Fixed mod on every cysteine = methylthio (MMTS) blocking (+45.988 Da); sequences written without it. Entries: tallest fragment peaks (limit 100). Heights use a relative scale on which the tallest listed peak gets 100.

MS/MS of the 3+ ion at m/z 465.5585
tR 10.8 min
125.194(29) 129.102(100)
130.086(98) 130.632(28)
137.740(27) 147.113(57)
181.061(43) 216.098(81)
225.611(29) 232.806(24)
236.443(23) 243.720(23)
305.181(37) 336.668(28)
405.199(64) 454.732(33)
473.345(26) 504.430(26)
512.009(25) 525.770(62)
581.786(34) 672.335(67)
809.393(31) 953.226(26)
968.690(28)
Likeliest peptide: SQEAAVHHETSAK (prob. 99%)
Elemental formula: C57H91N19O22
Share of listed intensity explained: 63%
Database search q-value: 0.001
Measured neutral mass: 1393.654 Da
Cleavage: one end was not made by the enzyme
Assigned peaks: y1-H2O (129.102), y1-NH3 (130.086), y1 (147.113), b2 (216.098), y3 (305.181), y6²⁺ (336.668), y7²⁺ (405.199), y8²⁺ (454.732), y10²⁺ (525.770), y6 (672.335), y7 (809.393)

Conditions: Biological source: Marchantia polymorpha. The protease here was trypsin. Fragment spectra were generated by HCD and measured on Orbitrap Exploris 480.